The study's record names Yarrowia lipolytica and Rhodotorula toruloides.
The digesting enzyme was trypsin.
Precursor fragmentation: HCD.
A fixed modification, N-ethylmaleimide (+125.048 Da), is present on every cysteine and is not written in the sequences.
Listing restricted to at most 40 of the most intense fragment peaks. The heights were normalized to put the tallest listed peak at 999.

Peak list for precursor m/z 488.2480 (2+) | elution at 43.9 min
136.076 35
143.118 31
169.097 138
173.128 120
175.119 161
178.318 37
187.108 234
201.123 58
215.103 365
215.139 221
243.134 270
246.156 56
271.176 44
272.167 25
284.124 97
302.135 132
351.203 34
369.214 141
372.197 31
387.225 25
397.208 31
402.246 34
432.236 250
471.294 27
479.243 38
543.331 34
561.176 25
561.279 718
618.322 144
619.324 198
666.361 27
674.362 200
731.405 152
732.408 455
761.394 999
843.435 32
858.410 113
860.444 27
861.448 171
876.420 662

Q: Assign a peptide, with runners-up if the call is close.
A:
* VDSIEWAR (confidence 99%)

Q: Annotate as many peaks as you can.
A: {"SI-CO internal": 173.13, "y1+": 175.12, "a2+": 187.11, "SI internal": 201.12, "b2+": 215.10, "y2+": 246.16, "b3-H2O+": 284.12, "b3+": 302.14, "y6-H2O++": 372.20, "b4-H2O+": 397.21, "y3+": 432.24, "precursor-H2O++": 479.24, "y4+": 561.28, "y5+": 674.36, "y6+": 761.39, "y7-H2O+": 858.41, "y7+": 876.42}
Looks chimeric with: IEISELNR (2+), giving b2+ 243.13, y3+ 402.25, y5+ 618.32, y6+ 731.41, y7+ 860.44